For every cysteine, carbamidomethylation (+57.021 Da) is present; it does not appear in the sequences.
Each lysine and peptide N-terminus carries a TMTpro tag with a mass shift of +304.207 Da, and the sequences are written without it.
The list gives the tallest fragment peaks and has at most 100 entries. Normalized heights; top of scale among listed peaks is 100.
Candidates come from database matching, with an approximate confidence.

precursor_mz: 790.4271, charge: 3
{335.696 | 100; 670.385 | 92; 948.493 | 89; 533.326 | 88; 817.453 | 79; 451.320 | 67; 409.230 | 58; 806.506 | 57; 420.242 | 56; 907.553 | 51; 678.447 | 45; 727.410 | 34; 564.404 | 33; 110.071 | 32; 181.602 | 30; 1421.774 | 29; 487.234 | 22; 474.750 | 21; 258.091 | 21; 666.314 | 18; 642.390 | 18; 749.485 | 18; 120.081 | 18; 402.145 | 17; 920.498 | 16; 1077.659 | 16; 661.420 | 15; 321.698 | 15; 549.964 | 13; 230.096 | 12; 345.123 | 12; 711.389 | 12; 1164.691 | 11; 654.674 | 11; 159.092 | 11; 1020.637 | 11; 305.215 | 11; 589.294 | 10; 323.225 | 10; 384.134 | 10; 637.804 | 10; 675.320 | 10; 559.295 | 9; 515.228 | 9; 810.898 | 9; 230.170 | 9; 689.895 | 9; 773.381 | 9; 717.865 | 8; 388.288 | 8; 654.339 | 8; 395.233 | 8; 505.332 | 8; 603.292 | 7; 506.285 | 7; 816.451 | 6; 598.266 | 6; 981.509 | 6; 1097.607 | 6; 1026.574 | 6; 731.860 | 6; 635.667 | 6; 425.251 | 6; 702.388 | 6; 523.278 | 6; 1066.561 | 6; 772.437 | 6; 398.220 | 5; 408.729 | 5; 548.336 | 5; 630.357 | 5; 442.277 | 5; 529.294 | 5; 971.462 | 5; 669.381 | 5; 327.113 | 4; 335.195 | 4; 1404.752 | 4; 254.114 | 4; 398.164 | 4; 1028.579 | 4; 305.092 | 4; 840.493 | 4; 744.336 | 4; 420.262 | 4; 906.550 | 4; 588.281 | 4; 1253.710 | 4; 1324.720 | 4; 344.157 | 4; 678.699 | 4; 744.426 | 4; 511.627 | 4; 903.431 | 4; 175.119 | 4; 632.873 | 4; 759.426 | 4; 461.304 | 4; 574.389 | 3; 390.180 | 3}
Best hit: DIHFMPCSGLTGANIK
Chance of being right: 50%
Other possibilities: DIHFMPCSGLTGANLK (50%)
Peaks accounted for for the leading candidate: Imm-H (110.071) | Imm-F (120.081) | int PC-CO (230.096) | int PC (258.091) | int CSG (305.092) | cleaved tag (305.215) | int PCS-H2O (327.113) | b3++ (335.696) | int TGAN (344.157) | int PCS (345.123) | int IHF (398.220) | int PCSG (402.145) | b4++ (409.230) | b1 (420.242) | y1 (451.320) | b5++ (474.750) | a2 (505.332) | int PCSGL (515.228) | b6++ (523.278) | b2 (533.326) | y2 (564.404) | b7++ (603.292) | b8-H2O++ (637.804) | a3 (642.390) | y3-NH3 (661.420) | b9-H2O++ (666.314) | b3 (670.385) | b9++ (675.320) | y3 (678.447) | y11-H2O++ (702.388) | y11++ (711.389) | b10++ (731.860) | y4 (749.485) | b11-H2O++ (773.381) | y5 (806.506) | b12++ (810.898) | b4 (817.453) | b14++ (903.431) | y6 (907.553) | a5 (920.498) | b5 (948.493) | y7 (1020.637) | y8 (1077.659) | y9 (1164.691) | y10 (1324.720) | y11-NH3 (1404.752) | y11 (1421.774)

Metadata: Sample organism: Mus musculus. The study develops a luminescence-based high-throughput assay for GLUT4 translocation and identifies a small-molecule insulin sensitizer that acts through Unc119 proteins, independently of PPAR. Proteomics samples were TMTpro 16-plex labelled, pooled and fractionated, so each run holds a mix of conditions. The sample: multiplex: pooled TMTpro-16plex channels of mixed experimental conditions. Protease for the digest: trypsin. Acquisition details: instrument Orbitrap Eclipse, fragmentation HCD.